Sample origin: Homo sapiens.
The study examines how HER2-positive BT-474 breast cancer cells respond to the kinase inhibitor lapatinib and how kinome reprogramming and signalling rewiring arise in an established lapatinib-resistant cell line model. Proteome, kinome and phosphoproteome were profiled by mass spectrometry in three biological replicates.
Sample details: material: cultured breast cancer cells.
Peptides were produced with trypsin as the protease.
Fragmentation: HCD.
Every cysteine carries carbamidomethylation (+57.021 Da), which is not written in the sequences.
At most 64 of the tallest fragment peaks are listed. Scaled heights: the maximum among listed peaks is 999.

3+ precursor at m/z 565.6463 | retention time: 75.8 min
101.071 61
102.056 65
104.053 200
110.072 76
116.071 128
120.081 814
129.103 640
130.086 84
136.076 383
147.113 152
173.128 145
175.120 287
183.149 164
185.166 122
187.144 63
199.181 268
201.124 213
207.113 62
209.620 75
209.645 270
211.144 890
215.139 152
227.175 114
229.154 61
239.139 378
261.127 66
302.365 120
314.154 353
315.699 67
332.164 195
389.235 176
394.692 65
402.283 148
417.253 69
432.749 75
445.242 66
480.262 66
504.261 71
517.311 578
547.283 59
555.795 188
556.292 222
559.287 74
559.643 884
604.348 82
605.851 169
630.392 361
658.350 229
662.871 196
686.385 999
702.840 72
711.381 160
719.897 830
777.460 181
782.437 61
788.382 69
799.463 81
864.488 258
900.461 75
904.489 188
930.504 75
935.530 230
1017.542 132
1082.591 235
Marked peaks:
y1	175.120
y3	402.283
y4	517.311
y5	630.392
y5++	315.699
y6	777.460
y6++	389.235
y7	864.488
y7++	432.749
y8	935.530
y9	1082.591
y10++	605.851
y11++	662.871
y12++	719.897
y12+++	480.262
b12++	711.381
b2-H2O	239.139
b8-H2O	900.461
a1	116.071
a2	229.154
precursor-H2O+++	559.643
imm(F)	120.081
Assignment: (+42.01)-TLNNKFASFIDKVR 99%
Matched intensity: 45% | Backbone bonds with an ion: 12 of 13 | Order not fixed by the main ion series: T1-L2
Likely co-fragmented peptide: ISMIPQLNSK, 2+, precursor 565.81. Ions: y1 147.113, b2 201.124, b3 332.164, y6 686.385, y7 799.463, y8 930.504, y9 1017.542